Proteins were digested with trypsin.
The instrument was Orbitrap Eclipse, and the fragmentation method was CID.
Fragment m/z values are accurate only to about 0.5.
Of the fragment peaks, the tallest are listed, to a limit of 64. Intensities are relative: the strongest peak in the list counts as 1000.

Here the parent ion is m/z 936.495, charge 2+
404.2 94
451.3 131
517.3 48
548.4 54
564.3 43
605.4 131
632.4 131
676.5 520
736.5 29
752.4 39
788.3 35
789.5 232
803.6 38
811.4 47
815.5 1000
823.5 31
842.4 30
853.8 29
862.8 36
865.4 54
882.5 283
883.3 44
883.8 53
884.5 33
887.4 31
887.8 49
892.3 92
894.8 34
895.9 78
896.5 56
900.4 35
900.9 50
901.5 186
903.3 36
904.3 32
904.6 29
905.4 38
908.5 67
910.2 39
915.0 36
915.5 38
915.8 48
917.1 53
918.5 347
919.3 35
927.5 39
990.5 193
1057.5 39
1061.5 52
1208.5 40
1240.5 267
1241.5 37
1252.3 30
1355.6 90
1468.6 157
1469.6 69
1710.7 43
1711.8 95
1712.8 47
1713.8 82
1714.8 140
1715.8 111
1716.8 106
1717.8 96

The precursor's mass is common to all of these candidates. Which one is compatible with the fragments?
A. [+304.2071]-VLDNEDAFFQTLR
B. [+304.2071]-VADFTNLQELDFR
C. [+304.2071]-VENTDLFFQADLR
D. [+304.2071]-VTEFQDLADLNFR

The answer is [+304.2071]-VLDNEDAFFQTLR, option A. Match counts for b and y ions: 11 for A, 3 for B, 4 for C and 3 for D.

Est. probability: 99%
Peak assignments: 404.2 is b1; 632.4 is b3; 811.4 is y6; 865.4 is y7-NH3; 882.5 is y7; 927.5 is parent-H2O²⁺; 990.5 is b6; 1061.5 is b7; 1208.5 is b8; 1240.5 is y10; 1241.5 is y10 13C; 1355.6 is y11 or b9; 1468.6 is y12; 1469.6 is y12 13C